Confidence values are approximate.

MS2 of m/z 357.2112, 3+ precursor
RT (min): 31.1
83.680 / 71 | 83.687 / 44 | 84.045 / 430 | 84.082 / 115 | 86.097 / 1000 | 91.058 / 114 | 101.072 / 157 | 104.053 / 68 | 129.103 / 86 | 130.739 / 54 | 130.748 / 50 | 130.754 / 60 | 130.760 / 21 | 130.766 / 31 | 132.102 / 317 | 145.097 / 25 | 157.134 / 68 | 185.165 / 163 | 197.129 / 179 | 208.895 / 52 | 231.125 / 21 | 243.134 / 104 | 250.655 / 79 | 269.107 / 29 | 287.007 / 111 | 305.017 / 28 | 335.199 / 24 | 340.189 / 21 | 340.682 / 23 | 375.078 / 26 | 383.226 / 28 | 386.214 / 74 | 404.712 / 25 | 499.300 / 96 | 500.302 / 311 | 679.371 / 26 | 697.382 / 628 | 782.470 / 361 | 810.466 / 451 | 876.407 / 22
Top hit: KKHMTAIQL
Assignment confidence: 0.98
Mods: none
Mass error: +0.4 ppm
Share of listed intensity explained: 68%
Protein match: Very long chain fatty acid elongase 1 (ELOVL1, Q9BW60)
Residues: 198-206
Species: Homo sapiens
Order not fixed by the main ion series: H3-A6
Fragment matches: 132.102: y1, 129.103: b2^2+, 697.382: b6, 810.466: b7, 243.134: y2-NH3, 679.371: b6-H2O, 340.189: b6-H2O^2+, 340.682: b6-NH3^2+, 782.470: a7, 269.107: HM internal, 84.045: imm(Q-NH3), 84.082: imm(K-NH3), 86.097: imm(L/I), 101.072: imm(Q), 104.053: imm(M)

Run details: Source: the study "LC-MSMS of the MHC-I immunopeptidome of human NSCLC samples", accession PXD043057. organism=Homo sapiens. Conditions of this sample: material: lung tumor tissue; clinical group: non-small cell lung carcinoma; extract: MHC class I immunoprecipitation (W6/32), eluted peptides. There was no protease digestion in this experiment. Acquisition instrument: orbitrap.